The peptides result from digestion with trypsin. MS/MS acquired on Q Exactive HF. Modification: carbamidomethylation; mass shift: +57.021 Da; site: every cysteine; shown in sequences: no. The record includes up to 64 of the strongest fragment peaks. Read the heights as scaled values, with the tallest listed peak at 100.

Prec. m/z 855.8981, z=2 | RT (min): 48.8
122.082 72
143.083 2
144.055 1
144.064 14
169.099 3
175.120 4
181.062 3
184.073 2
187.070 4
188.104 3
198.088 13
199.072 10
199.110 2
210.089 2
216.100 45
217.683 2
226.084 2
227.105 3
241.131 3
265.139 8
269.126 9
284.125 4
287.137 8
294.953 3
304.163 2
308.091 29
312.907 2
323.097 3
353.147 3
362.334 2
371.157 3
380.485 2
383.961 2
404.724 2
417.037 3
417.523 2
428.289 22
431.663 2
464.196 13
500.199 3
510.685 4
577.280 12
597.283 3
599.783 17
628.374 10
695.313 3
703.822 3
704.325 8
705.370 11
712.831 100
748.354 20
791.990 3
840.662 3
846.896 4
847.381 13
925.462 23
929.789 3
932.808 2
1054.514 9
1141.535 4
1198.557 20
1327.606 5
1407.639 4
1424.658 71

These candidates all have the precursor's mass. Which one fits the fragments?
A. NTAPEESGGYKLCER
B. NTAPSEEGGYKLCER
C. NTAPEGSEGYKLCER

Answer: C, NTAPEGSEGYKLCER. Matching b and y ions: 16 for A, 14 for B and 18 for C.

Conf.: secure, 99%
Peak assignments:
169.099: int AP
175.120: y1
188.104: a2
198.088: b2-H2O
199.072: b2-NH3
199.110: int PE-CO
216.100: b2
227.105: int PE
269.126: b3-H2O
284.125: int PEG
287.137: b3
304.163: y2
371.157: int PEGS
464.196: y3
500.199: int PEGSE
577.280: y4
599.783: y10²⁺
695.313: b13-H2O²⁺
703.822: y12-H2O²⁺
704.325: b13²⁺
705.370: y5
712.831: y12²⁺
748.354: y13²⁺
846.896: parent-H2O²⁺
847.381: parent-NH3²⁺
925.462: y7
1054.514: y8
1141.535: y9
1198.557: y10
1327.606: y11
1407.639: b13
1424.658: y12